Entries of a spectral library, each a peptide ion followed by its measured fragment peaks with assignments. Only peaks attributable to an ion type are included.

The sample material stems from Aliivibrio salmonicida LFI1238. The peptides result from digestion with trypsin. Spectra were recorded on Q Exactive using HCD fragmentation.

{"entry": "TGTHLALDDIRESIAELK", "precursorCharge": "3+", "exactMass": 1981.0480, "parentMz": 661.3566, "peaks": {"147.113": [54, "y1"],"157.133": [6, "int(LA-CO)"],"159.076": [9, "b2"],"185.128": [8, "int(LA)"],"201.087": [5, "int(AE)"],"201.123": [5, "int(SI)"],"223.155": [12, "int(HL-CO)"],"239.114": [10, "int(TH)"],"242.186": [9, "y2-H2O"],"251.150": [21, "int(HL)"],"260.197": [68, "y2"],"352.198": [5, "int(THL)"],"369.188": [16, "a4"],"371.228": [6, "y3-H2O"],"379.172": [11, "b4-H2O"],"397.183": [27, "b4"],"460.277": [5, "y4"],"482.272": [19, "a5"],"492.257": [7, "b5-H2O"],"510.267": [32, "b5"],"529.814": [100, "y9++"],"574.984": [12, "y15+++"],"581.304": [16, "b6"],"587.327": [11, "y10++"],"655.353": [8, "parent-H2O+++"],"694.388": [6, "b7"],"701.383": [7, "y12++"],"705.354": [11, "b13++"],"736.901": [29, "y13++"],"752.891": [7, "b14-H2O++"],"789.427": [5, "y7"],"793.442": [22, "y14++"],"793.945": [25, "y14++ 13C"],"797.414": [13, "b15++"],"809.414": [6, "b8"],"861.930": [17, "b16++"],"924.441": [24, "b9"]}}
ID confidence: very high, 99%

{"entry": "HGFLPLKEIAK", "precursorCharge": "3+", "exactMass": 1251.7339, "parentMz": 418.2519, "peaks": {"101.108": [4, "K immonium"],"102.055": [5, "E immonium"],"110.072": [70, "H immonium"],"120.081": [16, "F immonium"],"129.102": [100, "y1-H2O"],"130.086": [35, "y1-NH3"],"147.113": [35, "y1"],"177.102": [5, "int(GF-CO)"],"183.149": [11, "int(LP-CO)"],"195.088": [24, "b2"],"200.139": [6, "y2-H2O"],"205.097": [6, "int(GF)"],"211.144": [6, "int(LP)"],"215.139": [7, "int(EI-CO)"],"218.150": [16, "y2"],"240.134": [4, "int(KE-H2O)"],"243.134": [3, "int(EI)"],"258.144": [4, "int(KE)"],"286.176": [6, "y5-NH3++"],"294.689": [4, "y5++"],"324.145": [18, "b3-H2O"],"331.234": [11, "y3"],"339.239": [4, "int(PLK)"],"342.156": [35, "b3"],"371.228": [4, "int(LKE)"],"399.758": [9, "y7++"],"427.245": [7, "a4"],"452.755": [5, "b8-H2O++"],"455.240": [63, "b4"],"460.276": [12, "y4"],"461.760": [8, "b8++"],"468.282": [4, "int(PLKE)"],"552.294": [5, "b5"],"588.371": [14, "y5"],"637.380": [3, "a6"],"665.376": [10, "b6"],"701.453": [5, "y6"],"798.506": [6, "y7"]}}
ID confidence: very high, 99%

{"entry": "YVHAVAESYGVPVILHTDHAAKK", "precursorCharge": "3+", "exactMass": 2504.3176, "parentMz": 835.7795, "peaks": {"181.108": [13, "int(HA-CO)"],"197.128": [40, "int(VP)"],"201.087": [10, "int(AE)"],"209.103": [49, "int(HA)"],"235.144": [17, "a2"],"237.134": [8, "int(VH)"],"275.207": [15, "y2"],"308.123": [12, "int(SYG)"],"308.171": [25, "int(VHA)"],"310.212": [31, "int(PVI)"],"346.244": [7, "y3"],"354.139": [7, "int(HTD)"],"379.207": [8, "int(HAVA)"],"382.187": [21, "b3-H2O"],"400.198": [99, "b3"],"408.234": [8, "int(HAAK)"],"417.281": [11, "y4"],"423.296": [8, "int(PVIL)"],"443.239": [11, "a4"],"445.235": [8, "y8-H2O++"],"454.241": [10, "y8++"],"471.235": [73, "b4"],"510.783": [8, "y9++"],"542.309": [9, "a5"],"554.340": [36, "y5"],"567.325": [10, "y10++"],"570.303": [44, "b5"],"641.340": [18, "b6"],"656.379": [11, "y12-H2O++"],"665.385": [59, "y12++"],"669.369": [9, "y6"],"748.400": [13, "y21+++"],"770.411": [18, "y7"],"839.405": [7, "b8-H2O"],"857.413": [17, "b8"],"907.473": [42, "y8"],"968.516": [13, "y18++"],"1018.049": [14, "y19++"],"1020.559": [39, "y9"],"1053.573": [11, "y20++"],"1077.499": [39, "b10"],"1133.641": [22, "y10"],"1148.574": [7, "a11"],"1176.568": [31, "b11"],"1311.754": [15, "y12-H2O"],"1329.763": [100, "y12"],"1485.856": [8, "y14"]}}
ID confidence: very high, 99%

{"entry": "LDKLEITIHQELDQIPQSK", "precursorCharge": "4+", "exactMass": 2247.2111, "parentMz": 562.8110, "peaks": {"187.144": [2, "int(IT-CO)"],"197.129": [4, "int(IT-H2O)"],"198.124": [7, "int(PQ-CO)"],"201.123": [3, "a2"],"215.139": [4, "int(IT)"],"216.134": [3, "y2-H2O"],"226.119": [32, "int(PQ)"],"229.118": [4, "b2"],"230.132": [16, "y4++"],"234.145": [18, "y2"],"243.134": [3, "int(LE)"],"244.093": [5, "int(DQ)"],"244.129": [5, "int(DK)"],"266.125": [5, "int(HQ)"],"313.150": [9, "int(PQS)"],"339.203": [5, "b3-H2O"],"344.193": [6, "y3-H2O"],"345.177": [9, "y3-NH3"],"357.213": [6, "b3"],"362.203": [6, "y3"],"395.166": [3, "int(HQE)"],"441.246": [7, "y4-H2O"],"452.287": [7, "b4-H2O"],"459.256": [100, "y4"],"470.298": [11, "b4"],"508.251": [3, "int(IHQE)"],"572.345": [6, "y5"],"599.341": [8, "b5"],"660.862": [17, "b11++"],"683.373": [3, "y6-NH3"],"712.425": [5, "b6"],"717.404": [6, "b12++"],"774.917": [11, "b13++"],"838.945": [4, "b14++"],"839.451": [5, "b14++ 13C"],"926.555": [3, "b8"],"1063.615": [3, "b9"]}}
ID confidence: very high, 99%

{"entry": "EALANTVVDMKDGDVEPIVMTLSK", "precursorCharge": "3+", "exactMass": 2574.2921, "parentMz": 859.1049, "peaks": {"183.076": [54, "b2-H2O"],"183.149": [33, "int(PI-CO)"],"185.128": [19, "int(AL)"],"186.087": [14, "int(AN)"],"187.144": [18, "int(TL-CO)"],"197.128": [29, "int(TL-H2O)"],"201.087": [97, "b2"],"201.123": [30, "int(TV)"],"211.144": [29, "int(PI)"],"215.139": [12, "int(TL)"],"216.098": [29, "int(NT)"],"234.145": [45, "y2"],"269.124": [16, "int(ANT-H2O)"],"287.134": [14, "int(ANT)"],"296.160": [65, "b3-H2O"],"299.171": [16, "int(LAN)"],"310.213": [30, "int(PIV)"],"314.170": [61, "b3"],"347.229": [23, "y3"],"367.197": [16, "b4-H2O"],"385.206": [14, "b4"],"444.765": [21, "y8++"],"448.276": [37, "y4"],"579.317": [42, "y5"],"582.288": [21, "b6-H2O"],"678.385": [39, "y6"],"766.407": [16, "y14++"],"831.927": [25, "y15++"],"888.521": [100, "y8"],"889.436": [13, "y16++"],"938.973": [17, "y17++"],"1017.565": [27, "y9"],"1116.631": [19, "y10"],"1288.685": [20, "y12"],"1403.706": [32, "y13"],"1531.809": [14, "y14"]}}
ID confidence: very high, 99%

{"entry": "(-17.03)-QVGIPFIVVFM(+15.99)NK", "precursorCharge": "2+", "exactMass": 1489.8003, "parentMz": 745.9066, "peaks": {"120.081": [11, "F immonium"],"129.102": [12, "y1-H2O"],"130.086": [2, "y1-NH3"],"147.113": [4, "y1"],"183.113": [13, "a2"],"211.108": [17, "b2"],"240.134": [6, "a3"],"243.145": [3, "y2-H2O"],"244.129": [5, "y2-NH3"],"261.156": [21, "y2"],"268.129": [7, "b3"],"312.228": [3, "int(IVV)"],"344.193": [10, "y3-CH4SO"],"346.212": [3, "int(VVF)"],"353.218": [100, "a4"],"358.212": [60, "int(IPF)"],"360.229": [2, "int(FIV)"],"381.213": [19, "b4"],"391.164": [3, "y3-NH3"],"394.180": [3, "int(VFM(+15.99))"],"408.191": [23, "y3"],"457.281": [35, "int(PFIV)"],"459.297": [2, "int(FIVV)"],"491.261": [22, "y4-CH4SO"],"493.246": [2, "int(VVFM(+15.99))"],"538.232": [2, "y4-NH3"],"555.259": [39, "y4"],"555.804": [10, "y9++"],"556.349": [13, "int(PFIVV)"],"590.330": [20, "y5-CH4SO"],"597.340": [2, "a6"],"625.334": [3, "b6"],"654.327": [36, "y5"],"689.398": [20, "y6-CH4SO"],"703.419": [7, "int(PFIVVF)"],"753.396": [39, "y6"],"802.482": [16, "y7-CH4SO"],"866.480": [32, "y7"],"949.551": [5, "y8-CH4SO"],"1013.549": [9, "y8"],"1046.604": [31, "y9-CH4SO"],"1110.602": [34, "y9"]}}
ID confidence: very high, 99%